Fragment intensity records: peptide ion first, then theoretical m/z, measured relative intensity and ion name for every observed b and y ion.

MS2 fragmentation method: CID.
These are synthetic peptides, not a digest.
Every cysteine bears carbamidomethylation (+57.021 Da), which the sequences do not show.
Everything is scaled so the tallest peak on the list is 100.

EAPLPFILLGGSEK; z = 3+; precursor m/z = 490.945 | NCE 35
201.087|5 [b2]
295.661|12 [y6++]
352.203|9 [y7++]
363.187|2 [y3]
420.209|14 [y4]
477.230|100 [y5]
482.279|60 [y9++]
530.805|60 [y10++]
587.348|7 [y11++]
590.314|19 [y6]
635.874|98 [y12++]
655.345|7 [b6]
703.398|2 [y7]
768.429|5 [b7]
881.513|5 [b8]

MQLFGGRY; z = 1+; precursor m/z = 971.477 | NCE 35
373.190|26 [b3]
452.225|8 [y4]
520.259|11 [b4]
577.280|2 [b5]
599.294|20 [y5]
634.302|2 [b6]
712.378|13 [y6]
790.403|100 [b7]
840.436|3 [y7]

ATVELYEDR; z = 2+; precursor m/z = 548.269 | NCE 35
173.092|5 [b2]
175.119|3 [y1]
272.160|3 [b3]
290.146|11 [y2]
291.630|1 [y4++]
401.203|24 [b4]
419.188|34 [y3]
462.227|50 [y7++]
512.751|8 [y8++]
514.287|43 [b5]
582.252|100 [y4]
677.350|13 [b6]
695.336|52 [y5]
806.393|8 [b7]
824.378|61 [y6]
921.420|3 [b8]
923.447|35 [y7]

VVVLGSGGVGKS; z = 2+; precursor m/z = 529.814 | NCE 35
199.144|33 [b2]
234.145|5 [y2]
291.166|14 [y3]
296.158|2 [y7++]
298.213|36 [b3]
381.211|2 [y9++]
390.235|3 [y4]
411.297|46 [b4]
430.745|25 [y10++]
447.256|11 [y5]
468.318|43 [b5]
477.293|100 [b11++]
480.280|10 [y11++]
504.278|14 [y6]
555.350|17 [b6]
591.310|11 [y7]
612.372|6 [b7]
648.331|76 [y8]
669.393|8 [b8]
761.415|36 [y9]
768.461|33 [b9]
825.483|22 [b10]
860.484|76 [y10]
953.578|16 [b11]

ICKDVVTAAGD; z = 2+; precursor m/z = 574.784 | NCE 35
191.066|11 [y2]
262.103|21 [y3]
274.122|14 [b2]
333.140|23 [y4]
358.194|4 [b6++]
402.217|26 [b3]
408.718|9 [b7++]
434.188|72 [y5]
438.227|2 [y9++]
444.236|61 [b8++]
479.755|63 [b9++]
508.266|65 [b10++]
517.244|25 [b4]
518.242|18 [y10++]
533.257|26 [y6]
616.312|35 [b5]
632.325|4 [y7]
715.381|100 [b6]
747.352|7 [y8]
816.428|35 [b7]
875.447|33 [y9]
887.466|47 [b8]
958.503|23 [b9]
1015.524|2 [b10]
1035.478|9 [y10]

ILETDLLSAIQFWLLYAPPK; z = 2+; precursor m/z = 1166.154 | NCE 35
341.218|48 [y3]
356.218|2 [b3]
412.255|22 [y4]
572.293|8 [b5]
575.319|18 [y5]
631.850|2 [y10++]
685.377|17 [b6]
688.403|28 [y6]
723.911|1 [y12++]
767.427|1 [y13++]
798.461|20 [b7]
801.487|25 [y7]
823.969|2 [y14++]
880.511|2 [y15++]
885.493|11 [b8]
938.024|2 [y16++]
956.530|39 [b9]
987.566|45 [y8]
988.548|28 [y17++]
1053.069|10 [y18++]
1069.614|31 [b10]
1134.635|51 [y9]
1197.672|7 [b11]
1262.693|100 [y10]
1344.741|18 [b12]
1375.777|83 [y11]
1446.814|41 [y12]
1530.820|10 [b13]
1533.846|60 [y13]
1643.904|8 [b14]
1646.930|13 [y14]
1756.988|6 [b15]
1760.015|1 [y15]
1920.052|17 [b16]
1976.089|2 [y17]
1991.089|65 [b17]

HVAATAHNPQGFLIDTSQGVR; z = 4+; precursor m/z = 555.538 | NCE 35
175.119|4 [y1]
237.135|1 [b2]
274.187|3 [y2]
324.177|3 [y6++]
331.209|14 [y3]
343.174|2 [b10+++]
344.680|2 [b7++]
362.181|2 [b11+++]
381.691|3 [y7++]
401.701|10 [b8++]
411.204|8 [b12+++]
438.233|9 [y8++]
448.898|26 [b13+++]
459.267|10 [y4]
486.593|41 [b14+++]
494.775|2 [y9++]
514.257|4 [b10++]
524.935|7 [b15+++]
542.768|13 [b11++]
546.299|28 [y5]
587.629|4 [b17+++]
616.302|47 [b12++]
630.315|8 [b18+++]
647.347|10 [y6]
649.322|22 [b19+++]
672.844|100 [b13++]
682.345|45 [b20+++]
688.353|1 [b7]
709.375|1 [y13++]
729.386|27 [b14++]
762.374|22 [y7]
786.900|8 [b15++]
837.423|3 [b16++]
875.458|5 [y8]
973.479|3 [b19++]

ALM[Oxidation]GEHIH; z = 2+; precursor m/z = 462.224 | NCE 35
156.077|8 [y1]
185.128|12 [b2]
268.135|2 [y4++]
269.161|5 [y2]
332.164|10 [b3]
370.163|100 [y6++]
384.689|4 [b7++]
389.185|2 [b4]
406.220|10 [y3]
426.705|12 [y7++]
518.228|3 [b5]
535.262|4 [y4]
592.284|51 [y5]
655.287|5 [b6]
739.319|40 [y6]
768.371|14 [b7]

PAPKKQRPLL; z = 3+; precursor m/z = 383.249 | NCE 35
169.097|11 [b2]
261.674|2 [b5++]
342.239|1 [y3]
377.750|10 [y6++]
403.753|1 [b7++]
441.798|3 [y7++]
490.324|100 [y8++]
498.340|1 [y4]
508.822|6 [b9++]
525.843|23 [y9++]
626.398|5 [y5]
754.493|3 [y6]

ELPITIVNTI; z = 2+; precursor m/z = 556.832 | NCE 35
233.150|4 [y2]
243.134|4 [b2]
340.187|3 [b3]
347.193|19 [y3]
446.261|78 [y4]
453.271|14 [b4]
660.393|21 [y6]
667.403|100 [b6]
766.471|33 [b7]
870.529|4 [y8]
880.514|4 [b8]
981.562|13 [b9]